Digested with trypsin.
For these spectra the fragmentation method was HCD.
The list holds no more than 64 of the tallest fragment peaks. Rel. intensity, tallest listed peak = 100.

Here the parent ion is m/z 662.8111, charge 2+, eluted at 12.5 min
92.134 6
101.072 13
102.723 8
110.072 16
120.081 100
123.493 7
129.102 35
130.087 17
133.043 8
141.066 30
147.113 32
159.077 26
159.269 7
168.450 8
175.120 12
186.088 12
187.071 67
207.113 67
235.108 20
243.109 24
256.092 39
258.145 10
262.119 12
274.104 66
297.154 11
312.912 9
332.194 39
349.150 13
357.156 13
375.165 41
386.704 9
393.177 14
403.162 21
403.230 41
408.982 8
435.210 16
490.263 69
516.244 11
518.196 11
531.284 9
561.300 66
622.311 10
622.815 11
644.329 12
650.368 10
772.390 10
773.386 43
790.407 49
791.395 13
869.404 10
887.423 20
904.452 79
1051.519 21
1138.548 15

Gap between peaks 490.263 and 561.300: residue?
Difference 71.037, in line with alanine (A) (residue mass 71.037).

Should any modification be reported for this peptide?
None.

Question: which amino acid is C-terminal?
Lysine (K)

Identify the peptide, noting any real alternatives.
ADSFNQTASAGQK
Confidence: very strong

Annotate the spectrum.
101.072	imm. Q
120.081	imm. F
129.102	y(1)-H2O
130.087	y(1)-NH3
147.113	y(1)
159.077	a(2)
186.088	internal GQ
187.071	b(2)
207.113	internal SF-CO
235.108	internal SF
243.109	internal NQ
256.092	b(3)-H2O
258.145	y(2)-NH3
262.119	internal FN
274.104	b(3)
332.194	y(3)
349.150	internal SFN
386.704	y(8)-H2O++
403.162	b(4)-H2O
403.230	y(4)
490.263	y(5)
561.300	y(6)
772.390	y(8)-H2O
773.386	y(8)-NH3
790.407	y(8)
887.423	y(9)-NH3
904.452	y(9)
1051.519	y(10)
1138.548	y(11)

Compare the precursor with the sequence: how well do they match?
Calculation gives m/z 662.8100, hence an error of +1.6 ppm.

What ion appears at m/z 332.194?
You are looking at y(3) at m/z 332.194, which corresponds to the last 3 residues (GQK), charge 1+.

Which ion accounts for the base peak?
m/z: 120.081 | Ion: imm. F | Description: the immonium ion of phenylalanine